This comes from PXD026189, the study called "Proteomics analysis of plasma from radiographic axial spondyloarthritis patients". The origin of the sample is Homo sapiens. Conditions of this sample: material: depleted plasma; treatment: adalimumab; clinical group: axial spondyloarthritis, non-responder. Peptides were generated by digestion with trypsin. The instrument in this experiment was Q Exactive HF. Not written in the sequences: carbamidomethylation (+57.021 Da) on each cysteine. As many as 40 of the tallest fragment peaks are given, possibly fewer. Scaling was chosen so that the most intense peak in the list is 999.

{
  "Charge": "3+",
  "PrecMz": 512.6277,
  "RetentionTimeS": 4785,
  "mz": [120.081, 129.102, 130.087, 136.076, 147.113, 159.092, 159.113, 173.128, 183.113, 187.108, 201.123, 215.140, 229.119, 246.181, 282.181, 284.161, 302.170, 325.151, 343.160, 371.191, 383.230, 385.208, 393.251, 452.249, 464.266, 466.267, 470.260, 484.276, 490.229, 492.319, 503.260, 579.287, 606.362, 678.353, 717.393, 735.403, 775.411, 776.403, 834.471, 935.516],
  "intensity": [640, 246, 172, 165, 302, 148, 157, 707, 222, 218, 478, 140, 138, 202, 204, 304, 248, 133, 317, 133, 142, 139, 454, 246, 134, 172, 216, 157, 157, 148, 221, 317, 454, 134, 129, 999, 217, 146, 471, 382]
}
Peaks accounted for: 147.113 [y1 +K]; 246.181 [y2 +V]; 393.251 [y3 +F]; 492.319 [y4 +V]; 606.362 [y5 +N]; 735.403 [y6 +E]; 834.471 [y7 +V]; 935.516 [y8 +T]; 187.108 [b2 +VS]; 129.102 [y1-H2O]; 130.087 [y1-NH3]; 717.393 [y6-H2O]; 282.181 [b3-H2O]; 383.230 [b4-H2O]; 470.260 [b5-H2O]; 159.113 [a2]; 173.128 [int. SI-CO]; 183.113 [int. SI-H2O]; 201.123 [int. SI]; 215.140 [int. IT]; 229.119 [int. VE]; 284.161 [int. SIT-H2O]; 302.170 [int. SIT]; 325.151 [int. VEN-H2O]; 343.160 [int. VEN]; 490.229 [int. ENVF]; 120.081 [immonium F]
ID: VSITSITVENVFVK
Est. probability: 99%
Modified residues: none; Calculated mass: 1534.8607 Da; Error: +0.4 ppm; Matched intensity: 78%; Backbone bonds with an ion: 9 of 13; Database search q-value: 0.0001; Species: Homo sapiens